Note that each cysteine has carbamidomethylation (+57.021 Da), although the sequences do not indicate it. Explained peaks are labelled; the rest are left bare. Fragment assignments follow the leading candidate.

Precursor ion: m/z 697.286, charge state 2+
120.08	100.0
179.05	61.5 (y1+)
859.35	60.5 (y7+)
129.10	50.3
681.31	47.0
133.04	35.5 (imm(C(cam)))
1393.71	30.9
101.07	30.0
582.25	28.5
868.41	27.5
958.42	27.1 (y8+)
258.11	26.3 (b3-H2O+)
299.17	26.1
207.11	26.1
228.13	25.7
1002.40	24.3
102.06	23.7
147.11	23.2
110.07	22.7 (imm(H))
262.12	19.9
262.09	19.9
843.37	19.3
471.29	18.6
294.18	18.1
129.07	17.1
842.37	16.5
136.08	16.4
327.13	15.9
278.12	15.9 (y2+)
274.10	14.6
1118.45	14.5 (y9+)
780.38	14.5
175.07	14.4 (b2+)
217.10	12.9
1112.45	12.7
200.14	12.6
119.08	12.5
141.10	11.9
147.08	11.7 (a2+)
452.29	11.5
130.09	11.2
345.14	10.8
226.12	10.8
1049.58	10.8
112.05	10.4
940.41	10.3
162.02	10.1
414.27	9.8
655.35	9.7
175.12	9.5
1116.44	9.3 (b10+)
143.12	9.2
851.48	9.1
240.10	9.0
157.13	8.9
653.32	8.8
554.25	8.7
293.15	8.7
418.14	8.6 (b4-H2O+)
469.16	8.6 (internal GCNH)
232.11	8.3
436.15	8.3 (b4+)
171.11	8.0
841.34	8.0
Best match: SSTCVGCNHLVC
Conf.: 99%
Elemental formula: C53H88N18O20S3 | Intensity explained: 26% | Bonds covered: 6 of 11 | Taxon: Mus musculus | Observed mass: 1392.557 Da | Peptide ends: one end was not made by the enzyme | Residues the ladder does not order: G6-L10

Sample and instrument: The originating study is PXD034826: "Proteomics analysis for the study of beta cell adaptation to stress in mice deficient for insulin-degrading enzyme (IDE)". The sample under study is from Mus musculus. The sample: strain: NOD; material: pancreatic islets. The proteins were cleaved with trypsin. Source instrument: timsTOF. The peak lists were processed by MaxQuant, which moves fragments of known charge to their 1+ m/z.